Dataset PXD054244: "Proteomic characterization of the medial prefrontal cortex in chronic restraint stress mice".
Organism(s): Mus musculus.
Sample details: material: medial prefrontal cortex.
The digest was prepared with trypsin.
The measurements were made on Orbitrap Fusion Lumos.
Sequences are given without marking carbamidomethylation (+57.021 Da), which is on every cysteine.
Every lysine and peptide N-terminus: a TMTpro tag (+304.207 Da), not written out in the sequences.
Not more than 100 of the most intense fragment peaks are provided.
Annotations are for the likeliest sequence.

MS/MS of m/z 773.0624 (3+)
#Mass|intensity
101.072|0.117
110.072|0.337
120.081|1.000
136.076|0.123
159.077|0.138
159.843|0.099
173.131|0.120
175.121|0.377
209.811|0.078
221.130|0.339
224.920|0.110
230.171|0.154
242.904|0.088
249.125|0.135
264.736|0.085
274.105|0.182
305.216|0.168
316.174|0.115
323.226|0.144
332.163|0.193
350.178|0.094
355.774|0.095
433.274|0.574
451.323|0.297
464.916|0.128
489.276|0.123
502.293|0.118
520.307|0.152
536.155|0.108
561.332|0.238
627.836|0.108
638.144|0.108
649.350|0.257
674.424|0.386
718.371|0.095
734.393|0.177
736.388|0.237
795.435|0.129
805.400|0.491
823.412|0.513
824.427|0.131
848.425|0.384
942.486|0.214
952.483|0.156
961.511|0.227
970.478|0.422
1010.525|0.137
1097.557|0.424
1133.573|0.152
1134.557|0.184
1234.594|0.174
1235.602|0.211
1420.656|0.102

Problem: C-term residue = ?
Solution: R, that is, arginine.

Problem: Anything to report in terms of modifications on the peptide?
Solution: No modification to report.

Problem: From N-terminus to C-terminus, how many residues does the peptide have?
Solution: It has 19 residues.

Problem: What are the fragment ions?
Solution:
m/z 175.12: y1
m/z 489.28: y4
m/z 734.39: y7
m/z 848.43: y8
m/z 961.51: y9
m/z 1133.57: y11
m/z 1234.59: y12
m/z 433.27: b1
m/z 520.31: b2
m/z 649.35: b3
m/z 736.39: b4
m/z 823.41: b5
m/z 970.48: b6
m/z 502.29: b2-H2O
m/z 718.37: b4-H2O
m/z 805.40: b5-H2O
m/z 952.48: b6-H2O
m/z 942.49: a6
m/z 159.08: internal TG
m/z 274.11: internal TGD
m/z 101.07: imm(Q)
m/z 120.08: imm(F)
m/z 305.22: tag ion
m/z 1235.60: y12 M+1

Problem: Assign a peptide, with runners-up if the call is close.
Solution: QSESSFITGDINSSASLNR, probability 0.99

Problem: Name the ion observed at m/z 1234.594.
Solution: The peak at m/z 1234.594 is the ion y12, which here means the last 12 residues (TGDINSSASLNR), charge 1+.

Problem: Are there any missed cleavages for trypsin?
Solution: None.

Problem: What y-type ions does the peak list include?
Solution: y1, y4, y7, y8, y9, y11 and y12.